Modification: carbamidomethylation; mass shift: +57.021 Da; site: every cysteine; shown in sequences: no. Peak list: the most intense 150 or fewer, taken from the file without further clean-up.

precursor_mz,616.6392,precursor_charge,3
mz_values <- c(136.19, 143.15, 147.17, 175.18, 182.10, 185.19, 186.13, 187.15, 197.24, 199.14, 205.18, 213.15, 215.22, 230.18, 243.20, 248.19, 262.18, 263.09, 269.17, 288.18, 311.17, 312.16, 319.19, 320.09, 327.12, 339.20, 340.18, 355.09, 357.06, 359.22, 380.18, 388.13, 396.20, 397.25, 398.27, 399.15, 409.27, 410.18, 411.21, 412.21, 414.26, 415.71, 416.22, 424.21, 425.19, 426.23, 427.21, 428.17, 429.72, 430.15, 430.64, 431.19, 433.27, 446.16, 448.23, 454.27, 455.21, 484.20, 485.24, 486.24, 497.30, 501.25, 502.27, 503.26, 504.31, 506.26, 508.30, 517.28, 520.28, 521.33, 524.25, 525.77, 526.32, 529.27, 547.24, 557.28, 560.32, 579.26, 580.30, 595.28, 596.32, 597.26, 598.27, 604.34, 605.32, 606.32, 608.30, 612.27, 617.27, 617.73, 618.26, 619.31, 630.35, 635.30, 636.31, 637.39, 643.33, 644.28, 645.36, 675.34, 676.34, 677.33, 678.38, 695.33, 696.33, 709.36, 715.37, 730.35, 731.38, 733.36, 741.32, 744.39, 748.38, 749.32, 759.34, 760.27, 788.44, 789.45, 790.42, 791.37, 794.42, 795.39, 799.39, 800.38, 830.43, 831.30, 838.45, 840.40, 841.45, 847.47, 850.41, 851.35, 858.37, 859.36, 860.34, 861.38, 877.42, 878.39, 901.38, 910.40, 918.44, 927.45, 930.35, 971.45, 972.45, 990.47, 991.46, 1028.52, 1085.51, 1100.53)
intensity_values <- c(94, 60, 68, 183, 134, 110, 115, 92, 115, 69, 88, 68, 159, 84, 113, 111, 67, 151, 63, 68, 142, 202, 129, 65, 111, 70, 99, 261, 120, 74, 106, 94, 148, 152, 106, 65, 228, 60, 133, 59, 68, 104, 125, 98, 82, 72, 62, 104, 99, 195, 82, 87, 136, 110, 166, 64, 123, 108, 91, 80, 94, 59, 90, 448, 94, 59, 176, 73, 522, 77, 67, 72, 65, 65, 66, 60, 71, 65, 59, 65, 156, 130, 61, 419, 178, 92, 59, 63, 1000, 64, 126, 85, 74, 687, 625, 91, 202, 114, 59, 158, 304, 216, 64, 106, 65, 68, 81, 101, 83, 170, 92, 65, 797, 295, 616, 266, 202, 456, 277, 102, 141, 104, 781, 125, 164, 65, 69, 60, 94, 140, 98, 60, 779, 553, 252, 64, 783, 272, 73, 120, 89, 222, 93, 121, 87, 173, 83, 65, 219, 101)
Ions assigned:
- y1 +K, 147.17
- y2 +T, 248.19
- y3 +A, 319.19
- y4 +N, 433.27
- y5 +S, 520.28
- y6 +D, 635.30
- y7 +I, 748.38
- y8 +E, 877.42
- y9 +L, 990.47
- b2 +DM(ox), 263.09
- b4 +GK, 448.23
- b7 +PVD, 759.34
- b8 +V, 858.37
- b8 2+, 429.72
- b9 +L, 971.45
- b10 +E, 1100.53
- y2-H2O, 230.18
- y4-NH3, 416.22
- y5-H2O, 502.27
- y5-NH3, 503.26
- y7-H2O, 730.35
- b7-H2O, 741.32
- b8-H2O, 840.40
- y5-NH3 iso1, 504.31
- y5 iso1, 521.33
- y7 iso1, 749.32
- b7 iso1, 760.27
- b8 iso1, 859.36
- y8 iso1, 878.39
- b9 iso1, 972.45
- y9 iso1, 991.46
Proposed sequence: DM(ox)GKPVDVLEIDSNATK
Confidence in the match: 99%
Alternative assignments: none close
Modifications: oxidation on M2; Formula: C77H130N20O30S; Theoretical neutral mass: 1846.8982 Da; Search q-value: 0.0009; Protein match: Phosphoribulokinase/uridine kinase (Tery_1845, Q114H3); Protein positions: 231-247; Measured neutral mass: 1846.896 Da; Stretches of unproven order: D1-M2, G3-K4, P5-D7

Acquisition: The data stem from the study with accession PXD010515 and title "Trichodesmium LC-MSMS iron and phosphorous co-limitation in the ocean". Organism(s): Trichodesmium erythraeum IMS101. Sample conditions: strain: IMS101. The protease here was trypsin. Run on Orbitrap Fusion. Fragments were measured at unit resolution, so match them within 0.5 m/z.